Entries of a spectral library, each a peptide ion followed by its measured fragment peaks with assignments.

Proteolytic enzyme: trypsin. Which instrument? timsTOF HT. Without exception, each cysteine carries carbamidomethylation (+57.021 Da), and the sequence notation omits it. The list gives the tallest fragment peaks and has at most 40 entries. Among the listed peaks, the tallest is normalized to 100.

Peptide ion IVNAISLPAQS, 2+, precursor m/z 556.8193
297.155 : 21 "internal PAQ"
297.161 : 17
298.153 : 9
327.206 : 21 "b3"
353.215 : 11
367.162 : 11
385.168 : 17 "y4-NH3"
398.240 : 90 "b4"
402.197 : 100 "y4"
405.252 : 17
406.723 : 10
466.308 : 14
467.264 : 15
481.278 : 21
483.331 : 10 "a5"
507.786 : 32
507.797 : 32
511.324 : 16 "b5"
515.283 : 27 "y5"
572.351 : 12
580.328 : 9
580.343 : 93 "b6-H2O"
598.361 : 40 "b6"
600.335 : 30
602.314 : 11 "y6"
612.373 : 6
676.392 : 15
693.433 : 32 "b7-H2O"
711.441 : 11 "b7"
712.436 : 19
917.503 : 12
917.519 : 36
Reliability: very strong, 99%

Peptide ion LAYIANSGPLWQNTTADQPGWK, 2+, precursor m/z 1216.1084
348.192 : 10 "b3"
390.208 : 7 "y3"
461.277 : 15 "b4"
487.271 : 35 "y4"
488.263 : 9
532.313 : 8 "b5"
601.332 : 9
620.304 : 9
629.331 : 20 "b6-NH3"
649.321 : 8
650.306 : 13
676.369 : 8
730.342 : 7 "y6"
733.391 : 17 "b7"
772.393 : 12 "b8-H2O"
790.411 : 14 "b8"
821.404 : 9 "y14²⁺"
936.963 : 21
948.434 : 7
985.967 : 8 "y18²⁺"
986.966 : 16
1000.544 : 7 "b10"
1003.491 : 8 "y9"
1178.635 : 8
1186.611 : 8 "b11"
2247.072 : 20 "y20"
2413.191 : 46
2413.215 : 17
2415.170 : 36
2430.129 : 53
2431.054 : 21
2434.211 : 100
Reliability: very strong, 99%

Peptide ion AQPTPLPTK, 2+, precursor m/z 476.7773
226.121 : 1 "internal QP"
345.213 : 10 "y3"
368.221 : 2 "y7-H2O²⁺"
377.235 : 6
409.242 : 1
458.295 : 3 "y4"
537.343 : 1 "y5-H2O"
555.351 : 30 "y5"
656.400 : 6 "y6"
657.413 : 2
666.384 : 6
735.436 : 7 "y7-H2O"
735.454 : 2
737.321 : 2
753.451 : 100 "y7"
753.460 : 12
755.446 : 2
863.497 : 3 "y8-H2O"
864.487 : 2 "y8-NH3"
917.505 : 2
Reliability: very strong, 99%